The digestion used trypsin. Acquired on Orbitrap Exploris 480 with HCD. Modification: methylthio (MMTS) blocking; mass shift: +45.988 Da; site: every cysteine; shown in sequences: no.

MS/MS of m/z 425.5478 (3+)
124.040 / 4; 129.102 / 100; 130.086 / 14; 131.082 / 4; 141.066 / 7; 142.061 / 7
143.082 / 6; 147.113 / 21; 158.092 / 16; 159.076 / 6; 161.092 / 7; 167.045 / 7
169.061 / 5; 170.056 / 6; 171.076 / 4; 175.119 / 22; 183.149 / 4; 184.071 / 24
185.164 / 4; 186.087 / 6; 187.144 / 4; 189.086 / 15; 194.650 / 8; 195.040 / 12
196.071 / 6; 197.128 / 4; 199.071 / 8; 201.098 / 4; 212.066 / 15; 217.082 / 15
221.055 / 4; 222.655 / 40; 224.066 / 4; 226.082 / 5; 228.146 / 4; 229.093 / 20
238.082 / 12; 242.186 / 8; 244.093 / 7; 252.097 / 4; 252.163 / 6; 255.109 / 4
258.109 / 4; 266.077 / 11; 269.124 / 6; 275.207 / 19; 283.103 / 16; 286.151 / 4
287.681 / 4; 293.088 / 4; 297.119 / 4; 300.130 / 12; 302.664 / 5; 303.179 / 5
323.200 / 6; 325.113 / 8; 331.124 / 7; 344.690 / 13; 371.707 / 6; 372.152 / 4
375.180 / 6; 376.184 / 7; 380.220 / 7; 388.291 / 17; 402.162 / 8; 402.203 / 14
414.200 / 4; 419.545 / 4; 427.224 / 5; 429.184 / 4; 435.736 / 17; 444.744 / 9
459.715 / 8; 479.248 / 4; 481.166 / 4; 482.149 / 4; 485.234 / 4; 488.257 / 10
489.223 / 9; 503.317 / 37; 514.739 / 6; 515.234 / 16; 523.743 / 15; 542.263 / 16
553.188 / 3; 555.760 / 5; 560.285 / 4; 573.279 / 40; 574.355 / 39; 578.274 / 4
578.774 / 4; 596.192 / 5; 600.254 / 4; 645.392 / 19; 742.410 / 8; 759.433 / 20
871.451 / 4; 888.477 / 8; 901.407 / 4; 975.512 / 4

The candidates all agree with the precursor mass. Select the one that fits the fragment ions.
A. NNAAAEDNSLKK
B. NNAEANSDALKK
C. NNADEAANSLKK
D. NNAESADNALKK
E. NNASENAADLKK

Answer: E
Matching the b and y ions to the spectrum gives 8 for A, 10 for B, 8 for C, 10 for D and 18 for E.

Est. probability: 0.99
Identified fragments: 129.102 y1-H2O, 574.355 y5, 503.317 y4, 147.113 y1, 759.433 y7, 229.093 b2, 645.392 y6, 275.207 y2, 388.291 y3, 435.736 y8-H2O^2, 283.103 b3-NH3, 212.066 b2-NH3, 130.086 y1-NH3, 300.130 b3, 488.257 y9^2, 444.744 y8^2, 742.410 y7-NH3, 888.477 y8, 402.162 int NASE, 194.650 y3^2, 331.124 int SEN, 380.220 y7^2, 371.707 y7-NH3^2, 323.200 y6^2, 252.163 y4^2, 555.760 b11-H2O^2, 258.109 int AAD, 287.681 y5^2, 975.512 y9, 372.152 int NAAD, 201.098 a2, 419.545 precursor-H2O^3, 479.248 y9-H2O^2, 871.451 y8-NH3